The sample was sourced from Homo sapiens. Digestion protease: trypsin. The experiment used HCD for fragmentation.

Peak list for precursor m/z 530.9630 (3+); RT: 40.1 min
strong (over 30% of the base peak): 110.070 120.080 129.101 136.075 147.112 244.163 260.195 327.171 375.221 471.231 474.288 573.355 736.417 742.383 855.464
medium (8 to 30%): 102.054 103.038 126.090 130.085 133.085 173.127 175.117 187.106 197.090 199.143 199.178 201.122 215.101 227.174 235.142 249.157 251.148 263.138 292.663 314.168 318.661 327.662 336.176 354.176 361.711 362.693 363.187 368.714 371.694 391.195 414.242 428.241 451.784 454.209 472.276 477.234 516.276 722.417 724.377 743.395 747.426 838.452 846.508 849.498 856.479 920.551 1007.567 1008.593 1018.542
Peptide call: (+42.01)-KYHISALYVVDLK
P(correct): 0.99
Alternatives: none
Elemental formula: C76H119N17O20; Calculated mass: 1589.8817 Da; Mass error: -9.1 ppm; Explained intensity: 71%; Measured neutral mass: 1589.867 Da
Identified fragments: 136.075 -> imm. Y, 260.195 -> y2, 736.417 -> y6, 573.355 -> y5, 474.288 -> y4, 147.112 -> y1, 471.231 -> b3, 129.101 -> y1-18, 110.070 -> imm. H, 375.221 -> y3, 855.464 -> b7, 742.383 -> b6, 327.171 -> b5-18^2+, 371.694 -> b6^2+, 314.168 -> int(VVD), 327.662 -> b5-17^2+, 130.085 -> y1-17, 362.693 -> b6-18^2+, 215.101 -> int(VD), 336.176 -> b5^2+, 235.142 -> int(YV-28), 1007.567 -> y9, 724.377 -> b6-18, 849.498 -> y7, 292.663 -> b4^2+, 263.138 -> int(YV), 187.106 -> int(VD-28), 454.209 -> b3-17, 428.241 -> b7^2+, 477.234 -> int(YVVD), 201.122 -> int(IS), 173.127 -> int(IS-28), 251.148 -> int(HI), 199.143 -> int(VV), 368.714 -> y6^2+